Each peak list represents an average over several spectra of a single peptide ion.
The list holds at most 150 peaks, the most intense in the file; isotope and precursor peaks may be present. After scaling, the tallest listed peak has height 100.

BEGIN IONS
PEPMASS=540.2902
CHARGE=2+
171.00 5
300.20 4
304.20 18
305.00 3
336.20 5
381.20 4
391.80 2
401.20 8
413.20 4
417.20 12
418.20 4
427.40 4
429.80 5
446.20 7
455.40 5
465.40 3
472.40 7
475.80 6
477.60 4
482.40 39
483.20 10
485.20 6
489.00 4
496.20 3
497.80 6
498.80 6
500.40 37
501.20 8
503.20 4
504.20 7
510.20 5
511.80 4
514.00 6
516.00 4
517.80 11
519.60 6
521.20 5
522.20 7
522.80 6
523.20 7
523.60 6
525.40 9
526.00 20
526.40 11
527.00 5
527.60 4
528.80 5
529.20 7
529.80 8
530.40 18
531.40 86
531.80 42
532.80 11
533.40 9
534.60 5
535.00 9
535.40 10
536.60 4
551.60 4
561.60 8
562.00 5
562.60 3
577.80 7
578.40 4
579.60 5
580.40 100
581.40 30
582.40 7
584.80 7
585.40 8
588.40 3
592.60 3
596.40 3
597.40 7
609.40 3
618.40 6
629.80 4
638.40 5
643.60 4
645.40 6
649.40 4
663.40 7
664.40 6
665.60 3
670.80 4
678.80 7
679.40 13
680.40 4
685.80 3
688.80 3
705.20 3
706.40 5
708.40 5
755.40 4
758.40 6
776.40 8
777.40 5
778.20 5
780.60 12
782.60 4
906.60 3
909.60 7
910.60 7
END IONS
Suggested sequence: GLETVYLER
How sure: firm, 99%
Next best: n/a
Modifications: none
Molecular formula: C48H78N12O16
Calculated monoisotopic mass: 1078.5659 Da
Explained intensity: 45%
Bond coverage: 6 of 8
From protein: Protein phosphatase 1 regulatory subunit 7 (ppp1r7, Q32PL1)
Residues: 307-315
Order taken from the database: G1-L2, E8-R9
What each peak is: 300.20 b3, 304.20 y2, 401.20 b4, 417.20 y3, 418.20 y3 M+1, 482.40 b5-H2O, 483.20 b5-H2O M+1, 500.40 b5, 501.20 b5 M+1, 531.40 parent-H2O^2, 580.40 y4, 581.40 y4 M+1, 645.40 b6-H2O, 663.40 b6, 679.40 y5, 680.40 y5 M+1, 758.40 b7-H2O, 776.40 b7, 777.40 b7 M+1, 780.60 y6, 909.60 y7

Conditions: Material from Danio rerio was analysed. Fragmentation was done with CID. Fragment tolerance: 0.5 m/z.